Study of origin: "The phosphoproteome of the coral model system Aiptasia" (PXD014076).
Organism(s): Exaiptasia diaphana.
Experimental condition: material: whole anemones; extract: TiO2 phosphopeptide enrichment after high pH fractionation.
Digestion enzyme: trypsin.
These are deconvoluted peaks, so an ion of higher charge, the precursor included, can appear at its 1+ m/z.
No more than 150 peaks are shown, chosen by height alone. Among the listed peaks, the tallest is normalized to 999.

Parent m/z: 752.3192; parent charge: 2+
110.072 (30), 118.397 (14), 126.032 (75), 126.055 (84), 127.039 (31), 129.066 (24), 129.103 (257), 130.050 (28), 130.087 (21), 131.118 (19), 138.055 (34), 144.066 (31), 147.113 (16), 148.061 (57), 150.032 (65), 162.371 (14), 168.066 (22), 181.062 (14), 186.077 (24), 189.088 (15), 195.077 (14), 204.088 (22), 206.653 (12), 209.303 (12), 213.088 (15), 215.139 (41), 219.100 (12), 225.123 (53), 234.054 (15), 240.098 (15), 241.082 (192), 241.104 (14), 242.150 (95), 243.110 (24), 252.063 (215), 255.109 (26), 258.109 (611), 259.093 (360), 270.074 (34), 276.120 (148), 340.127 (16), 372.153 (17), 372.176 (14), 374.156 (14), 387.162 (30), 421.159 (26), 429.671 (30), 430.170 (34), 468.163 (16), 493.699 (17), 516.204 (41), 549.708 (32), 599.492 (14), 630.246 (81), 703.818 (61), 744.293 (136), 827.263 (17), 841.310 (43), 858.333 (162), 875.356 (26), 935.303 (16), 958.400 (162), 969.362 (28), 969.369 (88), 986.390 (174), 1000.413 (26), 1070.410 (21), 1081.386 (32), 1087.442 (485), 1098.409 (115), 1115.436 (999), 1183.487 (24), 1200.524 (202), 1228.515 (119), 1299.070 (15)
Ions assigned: 148.061 = y1 +E | 276.120 = y2 +Q | 387.162 = b3 +DRD | 516.204 = b4 +E | 630.246 = b5 +N | 744.293 = b6 +N | 858.333 = b7 +N | 429.671 = b7 2+ | 986.390 = b8 +Q | 493.699 = b8 2+ | 1115.436 = b9 +E | 1228.515 = b10 +I | 130.050 = y1-H2O | 258.109 = y2-H2O | 259.093 = y2-NH3 | 372.176 = y3-NH3 | 255.109 = b2-NH3 | 841.310 = b7-NH3 | 421.159 = b7-NH3 2+ | 969.369 = b8-NH3 | 1098.409 = b9-NH3 | 549.708 = b9-NH3 2+ | 958.400 = a8 | 1087.442 = a9 | 1200.524 = a10 | 242.150 = int IQ | 243.110 = int NQ | 372.153 = int NQE
ID: DRDENNNQEIQE
Estimated confidence: 99%
Chemical formula: C57H90N20O28 | Calculated mass: 1502.6233 Da | Cleavages seen: 9 of 11 | Measured neutral mass: 1502.624 Da | Residues the ladder does not order: D1-D3